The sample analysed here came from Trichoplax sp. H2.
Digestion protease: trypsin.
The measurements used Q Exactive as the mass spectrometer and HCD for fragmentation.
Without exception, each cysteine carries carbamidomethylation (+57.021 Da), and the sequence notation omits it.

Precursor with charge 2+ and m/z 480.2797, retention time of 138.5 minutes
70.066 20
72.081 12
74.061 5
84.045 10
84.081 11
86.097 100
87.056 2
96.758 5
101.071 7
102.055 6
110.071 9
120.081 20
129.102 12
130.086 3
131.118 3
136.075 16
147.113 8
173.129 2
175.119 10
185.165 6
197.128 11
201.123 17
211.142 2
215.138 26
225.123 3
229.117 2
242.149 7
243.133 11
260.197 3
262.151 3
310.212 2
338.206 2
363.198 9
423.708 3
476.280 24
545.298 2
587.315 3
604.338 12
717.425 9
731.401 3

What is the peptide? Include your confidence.
ELLQITSR (firm, 99%)

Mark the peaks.
L/I immonium at 86.097; a2 at 215.138; y4 at 476.280; y5 at 604.338; b2 at 243.133; y1 at 175.119; E-H2O immonium at 84.045; y3 at 363.198; y6 at 717.425; int. LQ at 242.149; Q immonium at 101.071; a1 at 102.055; T immonium at 74.061; b2-H2O at 225.123; y2 at 262.151; y5-NH3 at 587.315; b3-H2O at 338.206

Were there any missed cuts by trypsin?
Zero.

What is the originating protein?
Eukaryotic translation initiation factor 3 subunit C (TRIADDRAFT_57236, B3RYW2, Trichoplax adhaerens), residues 314 to 321.

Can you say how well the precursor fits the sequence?
The theoretical m/z is 480.2796, which gives an error of +0.1 ppm.

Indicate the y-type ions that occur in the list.
y1, y2, y3, y4, y5 and y6.